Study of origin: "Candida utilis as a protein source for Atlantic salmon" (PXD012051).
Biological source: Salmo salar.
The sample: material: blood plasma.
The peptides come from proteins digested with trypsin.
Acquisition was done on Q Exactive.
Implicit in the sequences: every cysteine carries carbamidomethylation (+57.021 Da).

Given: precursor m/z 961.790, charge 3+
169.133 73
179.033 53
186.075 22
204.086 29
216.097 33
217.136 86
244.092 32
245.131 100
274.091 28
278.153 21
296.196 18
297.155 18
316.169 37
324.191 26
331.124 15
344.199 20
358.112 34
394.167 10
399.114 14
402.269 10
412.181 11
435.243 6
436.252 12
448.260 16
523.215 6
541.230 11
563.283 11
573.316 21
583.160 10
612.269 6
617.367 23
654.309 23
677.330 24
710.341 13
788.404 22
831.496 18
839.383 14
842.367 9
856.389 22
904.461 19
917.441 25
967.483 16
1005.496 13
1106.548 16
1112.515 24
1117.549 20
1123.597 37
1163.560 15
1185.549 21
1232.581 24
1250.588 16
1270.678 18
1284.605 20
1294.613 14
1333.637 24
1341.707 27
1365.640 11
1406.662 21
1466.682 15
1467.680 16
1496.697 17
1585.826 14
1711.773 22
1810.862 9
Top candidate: ENVSEAQTFIQGITDSGTTNINDAVMK
Match confidence: strong, 90%
PTMs: none
Formula: C120H195N33O47S
Matched intensity: 22%
Bond coverage: 12 of 26
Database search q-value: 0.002
Protein's organism: Salmo salar
Order taken from the database: E1-N2, V3-I13, N20-I21, A24-V25, M26-K27
Annotated peaks: 216.097 -> a(2) | 244.092 -> b(2) | 278.153 -> y(2) | 412.181 -> b(4)-H2O | 448.260 -> y(4) | 541.230 -> b(5)-H2O | 563.283 -> y(5) | 612.269 -> b(6)-H2O | 677.330 -> y(6) | 842.367 -> b(8)-NH3 | 904.461 -> y(8) | 1005.496 -> y(9) | 1106.548 -> y(10) | 1163.560 -> y(11) | 1232.581 -> y(12)-H2O | 1250.588 -> y(12) | 1365.640 -> y(13) | 1466.682 -> y(14) | 1467.680 -> y(14) 13C